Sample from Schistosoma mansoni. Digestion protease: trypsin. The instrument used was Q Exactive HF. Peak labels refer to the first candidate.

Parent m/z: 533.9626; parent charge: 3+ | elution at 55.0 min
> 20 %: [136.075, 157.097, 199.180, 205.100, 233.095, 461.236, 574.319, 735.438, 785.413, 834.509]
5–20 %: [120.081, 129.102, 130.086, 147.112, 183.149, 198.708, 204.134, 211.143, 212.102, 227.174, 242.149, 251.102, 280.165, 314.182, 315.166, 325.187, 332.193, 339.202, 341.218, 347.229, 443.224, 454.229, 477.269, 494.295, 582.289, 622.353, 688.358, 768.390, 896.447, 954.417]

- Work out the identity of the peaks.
  * 129.10 = y(1)-H2O
* 130.09 = y(1)-NH3
* 136.08 = Imm-Y
* 147.11 = y(1)
* 183.15 = internal-PL-CO
* 199.18 = a(2)
* 204.13 = y(2)
* 211.14 = internal-PL
* 212.10 = internal-PN
* 227.17 = b(2)
* 242.15 = internal-LQ
* 251.10 = internal-YS
* 314.18 = y(3)-H2O
* 315.17 = y(3)-NH3
* 325.19 = internal-PNI
* 332.19 = y(3)
* 339.20 = internal-PLQ
* 443.22 = y(4)-H2O
* 454.23 = internal-PNIE
* 461.24 = y(4)
* 477.27 = b(4)
* 574.32 = b(5)
* 582.29 = internal-PNIEQ
* 688.36 = y(6)
* 768.39 = y(7)-NH3
* 785.41 = y(7)
* 896.45 = y(8)-NH3

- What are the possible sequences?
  {"LLYSPLQPNIEQGK": 0.99}
Apparently also in the isolation window: TMVLQFTVK (2+), giving b(2) 233.10, y(3) 347.23, y(4) 494.30, y(5) 622.35, y(6) 735.44, y(7) 834.51